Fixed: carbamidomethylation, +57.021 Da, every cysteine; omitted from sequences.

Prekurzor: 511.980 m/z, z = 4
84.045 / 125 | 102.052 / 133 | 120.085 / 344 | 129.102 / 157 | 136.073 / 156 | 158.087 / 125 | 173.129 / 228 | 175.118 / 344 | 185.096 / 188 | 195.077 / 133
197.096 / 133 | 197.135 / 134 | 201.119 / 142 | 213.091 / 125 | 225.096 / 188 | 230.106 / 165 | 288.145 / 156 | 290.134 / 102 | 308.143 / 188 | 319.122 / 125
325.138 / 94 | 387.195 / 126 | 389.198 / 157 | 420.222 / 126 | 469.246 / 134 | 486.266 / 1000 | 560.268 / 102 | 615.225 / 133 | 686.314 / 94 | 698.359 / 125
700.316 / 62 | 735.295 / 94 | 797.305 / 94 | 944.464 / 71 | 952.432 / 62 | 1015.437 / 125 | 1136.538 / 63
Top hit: TVSHM[Oxidation]QDEAANFPDPVDR (low, 60%)
Neutral mass: 2043.891 Da
Annotated peaks:
* 175.118 = y1+
* 486.266 = y4+
* 698.359 = y6+
* 700.316 = b6+
* 469.246 = y4-NH3+
* 173.129 = a2+
* 84.045 = imm. E-H2O

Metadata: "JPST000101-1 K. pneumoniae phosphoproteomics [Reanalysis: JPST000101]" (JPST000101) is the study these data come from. The sample was taken from Klebsiella pneumoniae. Experimental condition: extract: phosphopeptide enrichment. Digest: trypsin. Instrument | TripleTOF 5600.